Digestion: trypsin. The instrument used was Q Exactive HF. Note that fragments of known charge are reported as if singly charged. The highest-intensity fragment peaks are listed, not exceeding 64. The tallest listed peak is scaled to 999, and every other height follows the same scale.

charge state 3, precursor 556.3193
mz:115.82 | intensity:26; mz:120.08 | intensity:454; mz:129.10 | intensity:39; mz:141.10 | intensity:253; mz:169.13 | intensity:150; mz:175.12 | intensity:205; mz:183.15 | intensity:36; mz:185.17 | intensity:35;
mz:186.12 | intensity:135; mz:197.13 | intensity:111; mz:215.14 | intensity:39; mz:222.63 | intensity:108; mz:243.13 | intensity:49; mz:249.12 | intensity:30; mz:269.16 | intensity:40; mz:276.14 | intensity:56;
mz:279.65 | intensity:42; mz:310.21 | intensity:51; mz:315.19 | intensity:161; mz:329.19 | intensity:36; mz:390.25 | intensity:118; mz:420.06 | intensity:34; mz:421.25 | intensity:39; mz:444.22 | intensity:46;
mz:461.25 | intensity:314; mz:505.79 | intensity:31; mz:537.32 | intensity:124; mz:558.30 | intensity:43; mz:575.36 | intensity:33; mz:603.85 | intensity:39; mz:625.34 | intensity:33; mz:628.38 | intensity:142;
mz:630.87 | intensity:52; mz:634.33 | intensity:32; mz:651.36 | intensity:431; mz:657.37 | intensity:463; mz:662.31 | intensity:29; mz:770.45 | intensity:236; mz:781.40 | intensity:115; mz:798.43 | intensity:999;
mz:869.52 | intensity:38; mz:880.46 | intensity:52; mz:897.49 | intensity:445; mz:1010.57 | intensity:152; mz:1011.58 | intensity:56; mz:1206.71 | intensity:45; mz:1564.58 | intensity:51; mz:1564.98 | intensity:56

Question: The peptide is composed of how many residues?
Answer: Number of residues: 13.

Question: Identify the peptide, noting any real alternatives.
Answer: [+57.0215]-KFQPVIVFNFSKR
Confidence: fairly confident
Could also be: K[+57.0215]FQPVIVFNFSKR (doubtful)
Localization is not certain.

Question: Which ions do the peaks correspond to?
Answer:
798.43 → y6
657.37 → b5
120.08 → imm(F)
897.49 → y7
651.36 → y5
461.25 → b3
770.45 → b6
175.12 → y1
1010.57 → y8
169.13 → int. PV-28
186.12 → b1
537.32 → y4
390.25 → y3
781.40 → y6-17
197.13 → int. PV
276.14 → int. FQ
880.46 → y7-17
310.21 → int. PVI
444.22 → b3-17
1206.71 → y10
558.30 → b4
279.65 → b4^2
269.16 → y4^2
603.85 → y10^2
869.52 → b7
329.19 → b5^2
634.33 → y5-17
505.79 → y8^2

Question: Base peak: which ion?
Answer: Ion: y6. m/z: 798.43. Corresponds to the last 6 residues (FNFSKR), charge 1+.

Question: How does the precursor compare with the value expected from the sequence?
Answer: The deviation from the calculated m/z of 556.3191 is +0.3 ppm.

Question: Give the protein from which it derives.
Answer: ATP-dependent RNA helicase DOB1 (BJF96_g3877, A0AA44WN79), residues 427 to 439 (other genes whose proteins hold it: 1).

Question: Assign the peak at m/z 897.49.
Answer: The signal at m/z 897.49 is annotated y7: the last 7 residues (VFNFSKR), charge 1+.